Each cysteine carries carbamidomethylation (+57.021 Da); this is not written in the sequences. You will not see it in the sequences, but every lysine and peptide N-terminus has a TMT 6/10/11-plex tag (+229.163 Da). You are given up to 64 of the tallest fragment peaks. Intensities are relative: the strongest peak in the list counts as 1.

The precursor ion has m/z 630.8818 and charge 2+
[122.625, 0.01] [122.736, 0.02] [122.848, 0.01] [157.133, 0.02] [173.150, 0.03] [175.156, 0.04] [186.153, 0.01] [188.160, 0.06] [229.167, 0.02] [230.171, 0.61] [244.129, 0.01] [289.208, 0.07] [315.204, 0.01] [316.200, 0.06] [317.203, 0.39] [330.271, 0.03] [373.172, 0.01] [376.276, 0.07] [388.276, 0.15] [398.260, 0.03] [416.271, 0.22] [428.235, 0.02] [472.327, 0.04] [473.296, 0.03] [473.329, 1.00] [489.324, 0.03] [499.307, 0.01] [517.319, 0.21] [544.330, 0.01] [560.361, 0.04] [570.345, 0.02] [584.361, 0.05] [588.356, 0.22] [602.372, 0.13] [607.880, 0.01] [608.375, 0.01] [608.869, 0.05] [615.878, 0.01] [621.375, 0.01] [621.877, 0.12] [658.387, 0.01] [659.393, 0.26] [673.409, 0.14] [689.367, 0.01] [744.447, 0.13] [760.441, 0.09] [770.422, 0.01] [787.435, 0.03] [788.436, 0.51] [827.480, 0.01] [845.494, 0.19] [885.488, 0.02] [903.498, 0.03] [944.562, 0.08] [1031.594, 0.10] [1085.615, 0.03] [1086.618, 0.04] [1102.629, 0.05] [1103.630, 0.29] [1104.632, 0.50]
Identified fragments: 230.17 -> tag ion, 244.13 -> internal-TAA, 289.21 -> a1, 317.20 -> b1, 373.17 -> internal-TAAE, 376.28 -> y1, 388.28 -> a2, 398.26 -> b2-H2O, 416.27 -> b2, 473.33 -> y2, 489.32 -> a3, 499.31 -> b3-H2O, 517.32 -> b3, 560.36 -> a4, 570.35 -> b4-H2O, 584.36 -> y3-H2O, 588.36 -> b4, 602.37 -> y3, 621.88 -> p-H2O++, 659.39 -> b5, 673.41 -> y4, 744.45 -> y5, 760.44 -> a6, 770.42 -> b6-H2O, 788.44 -> b6, 827.48 -> y6-H2O, 845.49 -> y6, 885.49 -> b7, 944.56 -> y7
Peptide: SVTAAEPK
Match confidence: confident
Modified residues: only the fixed ones; Molecular formula: C50[13C]8H99N11[15N]2O17; Theoretical neutral mass: 1259.7491 Da; Cleavages seen: 7 of 7; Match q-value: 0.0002; Stretches of unproven order: none

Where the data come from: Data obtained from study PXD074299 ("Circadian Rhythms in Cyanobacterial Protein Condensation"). The sample is from Synechococcus elongatus PCC 7942 = FACHB-805. For digestion, trypsin was used. Precursors were fragmented using HCD; instrument: Orbitrap Fusion Lumos.